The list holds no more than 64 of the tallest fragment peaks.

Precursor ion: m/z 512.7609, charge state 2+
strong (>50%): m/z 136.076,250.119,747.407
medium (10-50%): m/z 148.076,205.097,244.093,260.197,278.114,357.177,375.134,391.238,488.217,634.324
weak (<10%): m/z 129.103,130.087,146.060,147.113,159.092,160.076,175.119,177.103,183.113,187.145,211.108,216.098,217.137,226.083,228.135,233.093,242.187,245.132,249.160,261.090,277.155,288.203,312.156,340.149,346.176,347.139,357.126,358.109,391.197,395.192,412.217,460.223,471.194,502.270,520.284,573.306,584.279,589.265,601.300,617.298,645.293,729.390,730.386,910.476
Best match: (cam)-GYINEMLK (probable, 85%)
Theoretical neutral mass: 1023.5059 Da
Mass error: +1.3 ppm
Protein: Lactase-like protein (LCTL, Q6UWM7)
Residues: 434-441
Organism: Homo sapiens
Precursor neutral mass: 1023.507 Da
Residues whose order the peaks leave open: none
Ions assigned:
129.103  y1-H2O
130.087  y1-NH3
136.076  immonium Y
147.113  y1
216.098  int(NE-CO)
217.137  int(ML-CO)
226.083  int(NE-H2O)
228.135  int(IN)
242.187  y2-H2O
244.093  int(NE)
245.132  int(ML)
249.160  int(YI-CO)
250.119  a2
260.197  y2
261.090  int(EM)
277.155  int(YI)
278.114  b2
357.126  int(NEM-H2O)
357.177  int(INE)
375.134  int(NEM)
391.197  b3
391.238  y3
488.217  b4-NH3
502.270  y4-H2O
520.284  y4
617.298  y5-NH3
634.324  y5
730.386  y6-NH3
747.407  y6
910.476  y7

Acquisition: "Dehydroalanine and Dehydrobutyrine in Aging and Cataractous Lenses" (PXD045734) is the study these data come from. Sample: Homo sapiens. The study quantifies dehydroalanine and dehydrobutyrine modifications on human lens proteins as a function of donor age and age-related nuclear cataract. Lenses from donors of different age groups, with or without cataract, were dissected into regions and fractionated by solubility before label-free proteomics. Sample details: material: lens fiber cells; extract: urea-insoluble fraction. Protein digestion was performed with trypsin. Instrument: Q Exactive, HCD.